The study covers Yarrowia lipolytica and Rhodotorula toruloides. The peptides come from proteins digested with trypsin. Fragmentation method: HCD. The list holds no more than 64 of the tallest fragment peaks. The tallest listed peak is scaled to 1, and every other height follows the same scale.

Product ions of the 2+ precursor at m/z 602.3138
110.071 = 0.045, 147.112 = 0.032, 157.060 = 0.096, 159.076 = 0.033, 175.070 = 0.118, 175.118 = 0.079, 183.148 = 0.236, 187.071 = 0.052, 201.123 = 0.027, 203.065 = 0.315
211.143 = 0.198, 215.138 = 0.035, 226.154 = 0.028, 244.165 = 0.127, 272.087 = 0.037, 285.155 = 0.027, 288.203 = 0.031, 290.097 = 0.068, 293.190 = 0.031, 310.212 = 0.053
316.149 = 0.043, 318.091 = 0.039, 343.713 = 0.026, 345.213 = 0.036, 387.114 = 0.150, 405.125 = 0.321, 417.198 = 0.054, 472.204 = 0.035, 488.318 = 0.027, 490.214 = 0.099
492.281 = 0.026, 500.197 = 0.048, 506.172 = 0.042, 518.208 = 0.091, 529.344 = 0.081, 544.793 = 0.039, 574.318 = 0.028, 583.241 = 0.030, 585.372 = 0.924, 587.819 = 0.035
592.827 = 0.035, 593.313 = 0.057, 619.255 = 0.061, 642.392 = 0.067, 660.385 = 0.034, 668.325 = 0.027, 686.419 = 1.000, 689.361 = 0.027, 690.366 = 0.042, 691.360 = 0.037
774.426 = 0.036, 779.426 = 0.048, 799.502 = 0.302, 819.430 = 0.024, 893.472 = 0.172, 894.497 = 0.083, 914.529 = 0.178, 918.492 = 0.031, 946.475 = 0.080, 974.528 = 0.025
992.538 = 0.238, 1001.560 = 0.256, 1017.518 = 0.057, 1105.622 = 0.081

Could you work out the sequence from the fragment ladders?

A neutral mass of 1202.613 Da follows from the precursor at m/z 602.3138 with charge 2+.

Reading the y ions from the C-terminus, with water plus a proton (19.018) as the start:
y1 175.118: +156.100 = R
y2 288.203: +113.085 = L/I
y4 488.318: +200.115 = maybe L/I + S, or T + V; order not shown
y5 585.372: +97.054 = P
y6 686.419: +101.047 = T
y7 799.502: +113.083 = L/I
y8 914.529: +115.027 = D
y9 1001.560: +87.031 = S
From: last y ion; to: whole peptide (MH+); difference: 202.06 = maybe A + M, or D + S; order not shown

The b series is read from the N-terminus and starts from a proton (1.007):
b2 203.065: +202.058 = maybe A + M, or D + S; order not shown
b3 290.097: +87.032 = S
b4 405.125: +115.028 = D
b5 518.208: +113.083 = L/I
b6 619.255: +101.047 = T

That gives [202.058]SDLTP[200.115]LR; these steps do not settle the rest. Leu and Ile weigh the same, so both are written L.

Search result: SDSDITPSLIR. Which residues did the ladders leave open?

202.058: SD, 202.059 by calculation
200.115: SL, 200.116 by calculation
The whole peptide comes to 1202.614 Da, against 1202.613 measured.

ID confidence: firm
Annotation: 175.118: y1, 288.203: y2, 488.318: y4, 585.372: y5, 293.190: y5++, 686.419: y6, 343.713: y6++, 799.502: y7, 914.529: y8, 1001.560: y9, 203.065: b2, 290.097: b3, 405.125: b4, 518.208: b5, 619.255: b6, 492.281: y9-H2O++, 272.087: b3-H2O, 387.114: b4-H2O, 500.197: b5-H2O, 175.070: a2, 490.214: a5, 593.313: parent-H2O++, 201.123: int SL, 215.138: int IT, 316.149: int SDI, 318.091: int DSD, 417.198: int SDIT